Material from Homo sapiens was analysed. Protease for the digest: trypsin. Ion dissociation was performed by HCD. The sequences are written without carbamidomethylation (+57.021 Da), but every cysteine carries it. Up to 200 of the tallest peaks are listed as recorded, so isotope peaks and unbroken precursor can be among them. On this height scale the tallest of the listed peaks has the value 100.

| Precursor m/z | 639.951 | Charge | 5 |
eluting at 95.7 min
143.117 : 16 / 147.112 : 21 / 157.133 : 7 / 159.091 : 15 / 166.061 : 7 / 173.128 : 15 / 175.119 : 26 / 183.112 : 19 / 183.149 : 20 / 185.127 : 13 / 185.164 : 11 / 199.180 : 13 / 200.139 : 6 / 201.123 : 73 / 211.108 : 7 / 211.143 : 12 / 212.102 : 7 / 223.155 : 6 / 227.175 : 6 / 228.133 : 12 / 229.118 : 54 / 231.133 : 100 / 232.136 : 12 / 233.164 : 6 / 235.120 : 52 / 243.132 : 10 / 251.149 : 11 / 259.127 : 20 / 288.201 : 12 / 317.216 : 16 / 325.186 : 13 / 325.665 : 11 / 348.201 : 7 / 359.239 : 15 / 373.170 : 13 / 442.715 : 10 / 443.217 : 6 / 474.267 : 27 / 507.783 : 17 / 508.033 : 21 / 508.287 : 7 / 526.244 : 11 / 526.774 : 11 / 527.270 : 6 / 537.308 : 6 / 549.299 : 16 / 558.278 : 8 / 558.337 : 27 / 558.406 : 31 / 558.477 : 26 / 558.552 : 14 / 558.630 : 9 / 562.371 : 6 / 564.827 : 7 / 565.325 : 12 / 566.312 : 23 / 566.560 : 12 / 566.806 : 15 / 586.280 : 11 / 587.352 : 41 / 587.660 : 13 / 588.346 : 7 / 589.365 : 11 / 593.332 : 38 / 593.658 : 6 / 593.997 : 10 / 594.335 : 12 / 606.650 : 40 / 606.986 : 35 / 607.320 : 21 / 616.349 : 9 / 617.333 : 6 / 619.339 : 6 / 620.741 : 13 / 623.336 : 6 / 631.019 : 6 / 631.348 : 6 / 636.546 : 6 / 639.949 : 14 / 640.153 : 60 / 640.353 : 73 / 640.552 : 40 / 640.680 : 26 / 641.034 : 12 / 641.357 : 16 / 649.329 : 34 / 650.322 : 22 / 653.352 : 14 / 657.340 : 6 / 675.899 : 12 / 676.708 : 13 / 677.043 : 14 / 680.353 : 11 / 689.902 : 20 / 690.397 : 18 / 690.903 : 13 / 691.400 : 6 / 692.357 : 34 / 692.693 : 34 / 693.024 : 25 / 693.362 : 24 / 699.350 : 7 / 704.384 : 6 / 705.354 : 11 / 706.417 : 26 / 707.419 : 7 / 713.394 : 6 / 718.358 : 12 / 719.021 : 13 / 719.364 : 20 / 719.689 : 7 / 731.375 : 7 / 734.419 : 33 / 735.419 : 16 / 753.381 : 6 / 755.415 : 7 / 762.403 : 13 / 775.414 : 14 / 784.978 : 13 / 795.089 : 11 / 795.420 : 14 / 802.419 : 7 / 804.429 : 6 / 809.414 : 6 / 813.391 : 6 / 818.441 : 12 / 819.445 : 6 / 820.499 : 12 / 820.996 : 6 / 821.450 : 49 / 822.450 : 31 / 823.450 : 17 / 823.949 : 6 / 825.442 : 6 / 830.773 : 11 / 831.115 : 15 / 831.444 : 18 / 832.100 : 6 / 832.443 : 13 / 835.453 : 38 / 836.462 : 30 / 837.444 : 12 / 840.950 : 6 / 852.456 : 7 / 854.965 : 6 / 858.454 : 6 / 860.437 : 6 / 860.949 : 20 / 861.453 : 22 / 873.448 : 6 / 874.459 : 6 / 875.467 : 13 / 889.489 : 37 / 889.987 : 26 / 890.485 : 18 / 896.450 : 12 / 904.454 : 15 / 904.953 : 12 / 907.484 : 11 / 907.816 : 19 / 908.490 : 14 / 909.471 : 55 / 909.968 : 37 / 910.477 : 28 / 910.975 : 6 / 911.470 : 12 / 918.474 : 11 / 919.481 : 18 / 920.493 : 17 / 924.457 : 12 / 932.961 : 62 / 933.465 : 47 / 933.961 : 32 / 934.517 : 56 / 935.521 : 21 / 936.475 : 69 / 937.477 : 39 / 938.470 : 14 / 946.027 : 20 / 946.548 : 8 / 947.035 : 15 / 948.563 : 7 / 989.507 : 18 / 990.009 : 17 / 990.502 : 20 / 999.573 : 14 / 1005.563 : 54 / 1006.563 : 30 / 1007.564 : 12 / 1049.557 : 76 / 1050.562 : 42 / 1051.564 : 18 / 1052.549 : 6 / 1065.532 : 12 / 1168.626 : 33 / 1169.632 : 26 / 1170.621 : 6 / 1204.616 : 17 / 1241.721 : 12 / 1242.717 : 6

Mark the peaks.
147.112 y1, 317.216 y3, 593.332 y5, 706.417 y6, 835.453 y7, 934.517 y8, 1005.563 y9, 1168.626 y10, 653.352 y11^2, 860.949 y16^2, 909.471 y17^2, 606.650 y17^3, 837.444 y23^3, 907.484 y25^3, 235.120 b2, 348.201 b3, 564.827 b10^2, 1241.721 b11, 689.902 b12^2, 889.489 b17^2, 946.027 b18^2, 631.019 b18^3, 676.708 b19^3, 830.773 b23^3, 818.441 y7-17, 636.546 p-17^5, 639.949 p^5, 594.335 y5 iso1, 606.986 y17^3 iso1, 607.320 y17^3 iso2, 631.348 b18^3 iso1, 677.043 b19^3 iso1, 707.419 y6 iso1, 819.445 y7-17 iso1, 831.115 b23^3 iso1, 831.444 b23^3 iso2, 836.462 y7 iso1, 861.453 y16^2 iso1, 889.987 b17^2 iso1, 890.485 b17^2 iso2, 907.816 y25^3 iso1, 909.968 y17^2 iso1, 910.477 y17^2 iso2, 910.975 y17^2 iso3, 935.521 y8 iso1, 1006.563 y9 iso1, 1007.564 y9 iso2, 1169.632 y10 iso1, 1242.717 b11 iso1

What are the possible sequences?
PHIKPLQNLSLHPGSSALHYAVELFEGLK
Confidence: 0.99